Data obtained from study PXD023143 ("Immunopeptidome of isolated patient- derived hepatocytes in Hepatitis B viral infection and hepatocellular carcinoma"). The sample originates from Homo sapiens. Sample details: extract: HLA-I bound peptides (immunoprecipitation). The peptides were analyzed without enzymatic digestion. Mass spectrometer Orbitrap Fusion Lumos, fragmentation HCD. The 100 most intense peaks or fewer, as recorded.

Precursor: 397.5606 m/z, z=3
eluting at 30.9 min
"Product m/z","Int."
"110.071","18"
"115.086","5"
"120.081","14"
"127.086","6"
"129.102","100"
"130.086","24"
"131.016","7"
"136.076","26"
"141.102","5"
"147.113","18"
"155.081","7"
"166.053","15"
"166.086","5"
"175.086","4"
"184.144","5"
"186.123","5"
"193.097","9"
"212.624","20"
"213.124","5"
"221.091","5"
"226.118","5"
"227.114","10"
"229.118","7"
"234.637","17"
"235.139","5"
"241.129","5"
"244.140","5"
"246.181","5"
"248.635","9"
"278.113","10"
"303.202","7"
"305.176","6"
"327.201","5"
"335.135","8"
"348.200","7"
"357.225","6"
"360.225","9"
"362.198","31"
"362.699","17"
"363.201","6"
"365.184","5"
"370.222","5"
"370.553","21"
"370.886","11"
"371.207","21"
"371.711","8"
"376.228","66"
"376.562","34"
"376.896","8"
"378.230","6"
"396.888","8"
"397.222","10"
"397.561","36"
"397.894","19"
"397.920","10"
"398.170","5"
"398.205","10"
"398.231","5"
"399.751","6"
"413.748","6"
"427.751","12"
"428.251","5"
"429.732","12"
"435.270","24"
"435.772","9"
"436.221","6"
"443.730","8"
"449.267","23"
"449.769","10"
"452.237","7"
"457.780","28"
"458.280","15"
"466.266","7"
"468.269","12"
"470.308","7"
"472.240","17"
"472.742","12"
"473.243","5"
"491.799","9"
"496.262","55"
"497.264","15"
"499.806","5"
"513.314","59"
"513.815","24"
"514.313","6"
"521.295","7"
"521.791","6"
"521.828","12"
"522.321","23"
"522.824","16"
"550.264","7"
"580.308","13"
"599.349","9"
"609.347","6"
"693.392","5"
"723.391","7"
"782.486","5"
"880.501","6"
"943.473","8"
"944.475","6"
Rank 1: SRLLERAAKM(ox)
Reliability: 99%
Alternatives: nothing close
PTMs: oxidation on M10 | Molecular formula: C49H91N17O15S | Monoisotopic mass: 1189.6601 Da | Precursor mass error: -0.1 ppm | Cleavages seen: 8 of 9 | From protein: ATP synthase F(1) complex subunit alpha, mitochondrial (ATP5F1A, P25705) | Organism: Homo sapiens | Residues whose order the peaks leave open: S1-R2
Ions assigned: y1 at 166.053, y3 at 365.184, y4 at 436.221, b2 at 244.140, b3 at 357.225, b4 at 470.308, b5 at 599.349, b6^2+ at 378.230, b7^2+ at 413.748, b8^2+ at 449.267, b9^2+ at 513.314, b2-NH3 at 227.114, b8-NH3 at 880.501, parent-CH4SO^3+ at 376.228, parent^3+ at 397.561, parent-CH4SO^3+ M+1 at 376.562, parent-CH4SO^3+ M+2 at 376.896, parent^3+ M+1 at 397.894, b8^2+ M+1 at 449.769, b9^2+ M+1 at 513.815, b9^2+ M+2 at 514.313